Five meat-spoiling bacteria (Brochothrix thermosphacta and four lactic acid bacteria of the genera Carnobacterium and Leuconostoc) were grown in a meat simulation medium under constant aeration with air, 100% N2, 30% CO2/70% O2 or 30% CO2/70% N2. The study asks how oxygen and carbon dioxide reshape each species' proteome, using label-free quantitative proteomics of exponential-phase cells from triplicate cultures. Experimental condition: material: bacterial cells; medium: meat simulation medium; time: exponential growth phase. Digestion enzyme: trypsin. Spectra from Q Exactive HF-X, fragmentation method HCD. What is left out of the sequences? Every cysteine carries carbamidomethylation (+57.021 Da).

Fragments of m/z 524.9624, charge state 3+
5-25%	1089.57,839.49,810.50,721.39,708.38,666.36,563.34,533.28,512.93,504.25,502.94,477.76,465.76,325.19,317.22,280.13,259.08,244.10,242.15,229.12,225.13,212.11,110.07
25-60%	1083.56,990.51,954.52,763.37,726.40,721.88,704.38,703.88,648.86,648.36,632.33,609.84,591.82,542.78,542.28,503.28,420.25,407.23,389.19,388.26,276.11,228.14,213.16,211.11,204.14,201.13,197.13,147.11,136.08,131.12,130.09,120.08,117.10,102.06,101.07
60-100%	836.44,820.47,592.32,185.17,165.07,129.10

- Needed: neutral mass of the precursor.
  1571.865 Da [(m/z − 1.00728) × 3].

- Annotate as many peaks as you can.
  147.11 [y1 +K]; 632.33 [y5]; 763.37 [y6 +M]; 990.51 [y8 +NL]; 1089.57 [y9 +V]; 666.36 [y11^2 +NK]; 242.15 [b2 +LQ]; 810.50 [b7]; 129.10 [y1-H2O]; 130.09 [y1-NH3]; 721.39 [y12-H2O^2]; 721.88 [y12-NH3^2]; 225.13 [b2-NH3]; 101.07 [immonium Q]; 102.06 [immonium E]

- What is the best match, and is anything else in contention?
  LQNKVNLMNELEK, probability 0.90

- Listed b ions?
  b2 and b7.

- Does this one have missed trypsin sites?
  1 found, after K4.

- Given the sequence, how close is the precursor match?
  The calculated value is m/z 524.9520, and the resulting error is +19.8 ppm.